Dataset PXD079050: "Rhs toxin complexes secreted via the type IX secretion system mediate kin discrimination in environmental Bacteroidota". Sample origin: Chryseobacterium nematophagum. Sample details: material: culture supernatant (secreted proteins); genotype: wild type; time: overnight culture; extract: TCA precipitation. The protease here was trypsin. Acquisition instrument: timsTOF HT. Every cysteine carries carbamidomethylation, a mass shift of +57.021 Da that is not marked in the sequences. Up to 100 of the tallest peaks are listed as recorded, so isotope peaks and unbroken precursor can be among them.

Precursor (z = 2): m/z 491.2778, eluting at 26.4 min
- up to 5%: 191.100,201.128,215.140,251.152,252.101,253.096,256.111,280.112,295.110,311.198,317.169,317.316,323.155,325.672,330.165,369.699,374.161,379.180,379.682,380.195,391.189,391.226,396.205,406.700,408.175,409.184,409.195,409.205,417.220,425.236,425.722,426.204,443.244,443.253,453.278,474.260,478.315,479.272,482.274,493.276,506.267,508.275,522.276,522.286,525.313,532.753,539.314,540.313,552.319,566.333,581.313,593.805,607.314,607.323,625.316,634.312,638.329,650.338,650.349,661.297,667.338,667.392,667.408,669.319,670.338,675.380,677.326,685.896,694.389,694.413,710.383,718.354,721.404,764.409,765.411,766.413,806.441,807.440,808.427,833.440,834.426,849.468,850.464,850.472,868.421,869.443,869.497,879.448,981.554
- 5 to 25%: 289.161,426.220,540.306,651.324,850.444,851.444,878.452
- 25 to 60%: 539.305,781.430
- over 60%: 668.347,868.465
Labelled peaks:
y2 +NR 289.161
y3 +H 426.220
y4 +L 539.305
y5 +E 668.347
y6 +I 781.430
y7 +S 868.465
b4 443.253
y3-NH3 409.195
y4-NH3 522.276
y5-H2O 650.338
y5-NH3 651.324
y5-H2O++ 325.672
y6-NH3 764.409
y7-H2O 850.444
b4-H2O 425.236
b6-H2O 675.380
precursor-H2O++ 482.274
precursor 981.554
LH internal 251.152
SIE internal 330.165
ELH internal 380.195
IELH internal 493.276
y4 iso1 540.306
y4 iso1 540.313
y7-H2O iso1 851.444
Match: ISIELHNR
ID confidence: 99%
Modifications: none; Calculated monoisotopic mass: 980.5403 Da; Error: +0.7 ppm; Explained intensity: 78%; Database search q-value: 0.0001; Species: Chryseobacterium nematophagum; Precursor neutral mass: 980.541 Da